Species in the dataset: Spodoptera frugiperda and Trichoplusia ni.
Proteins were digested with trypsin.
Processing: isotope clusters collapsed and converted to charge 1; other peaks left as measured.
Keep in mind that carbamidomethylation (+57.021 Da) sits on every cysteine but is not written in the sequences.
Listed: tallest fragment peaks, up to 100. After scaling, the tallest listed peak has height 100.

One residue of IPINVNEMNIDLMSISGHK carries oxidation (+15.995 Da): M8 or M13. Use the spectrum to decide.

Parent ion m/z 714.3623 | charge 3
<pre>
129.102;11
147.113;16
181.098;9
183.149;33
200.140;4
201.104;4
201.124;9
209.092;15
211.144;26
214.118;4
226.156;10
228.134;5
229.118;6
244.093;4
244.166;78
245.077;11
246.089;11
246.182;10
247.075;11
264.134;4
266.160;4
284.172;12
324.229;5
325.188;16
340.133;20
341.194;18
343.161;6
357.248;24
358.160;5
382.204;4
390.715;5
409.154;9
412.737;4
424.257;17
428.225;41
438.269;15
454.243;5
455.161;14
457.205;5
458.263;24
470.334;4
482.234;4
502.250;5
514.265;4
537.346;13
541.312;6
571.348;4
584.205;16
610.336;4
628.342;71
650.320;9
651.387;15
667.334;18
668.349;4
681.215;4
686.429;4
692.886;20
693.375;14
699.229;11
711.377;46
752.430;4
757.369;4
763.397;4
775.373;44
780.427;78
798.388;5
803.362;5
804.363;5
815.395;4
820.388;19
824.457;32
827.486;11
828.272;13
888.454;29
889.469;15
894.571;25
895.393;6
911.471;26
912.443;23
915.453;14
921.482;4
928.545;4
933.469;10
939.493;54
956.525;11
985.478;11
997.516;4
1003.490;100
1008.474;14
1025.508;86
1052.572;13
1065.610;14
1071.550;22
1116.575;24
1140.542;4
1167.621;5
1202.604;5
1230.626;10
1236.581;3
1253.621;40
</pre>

The location is M13: IPINVNEMNIDLM(+15.99)SISGHK. Judged by y7 at 775.373, y9 at 1003.490 and b9 at 1025.508, the fit is to M13 and not to M8.

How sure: 95%
Could also be: PIINVNEMNIDLM(+15.99)SISGHK - 5%
Peak assignments (first sequence): y1-H2O at 129.102 | y1 at 147.113 | a2 at 183.149 | int IN-CO at 200.140 | int SI at 201.124 | b2 at 211.144 | int NV at 214.118 | int IN at 228.134 | int ID at 229.118 | int NE at 244.093 | int MN at 246.089 | y2-H2O at 266.160 | y2 at 284.172 | b3 at 324.229 | int PIN at 325.188 | y3 at 341.194 | int VNE at 343.161 | int PINV at 424.257 | y4 at 428.225 | b4 at 438.269 | int NVNE at 457.205 | y9++ at 502.250 | b5 at 537.346 | y5 at 541.312 | y6-H2O at 610.336 | y6 at 628.342 | b6 at 651.387 | y7-CH4SO at 711.377 | a7 at 752.430 | y7-H2O at 757.369 | b7-NH3 at 763.397 | y7 at 775.373 | b7 at 780.427 | y8 at 888.454 | b8 at 911.471 | y9-CH4SO at 939.493 | y9-H2O at 985.478 | a9 at 997.516 | y9 at 1003.490 | b9-NH3 at 1008.474 | b9 at 1025.508 | y10-CH4SO at 1052.572 | y10 at 1116.575 | y11 at 1230.626 | b11-NH3 at 1236.581 | b11 at 1253.621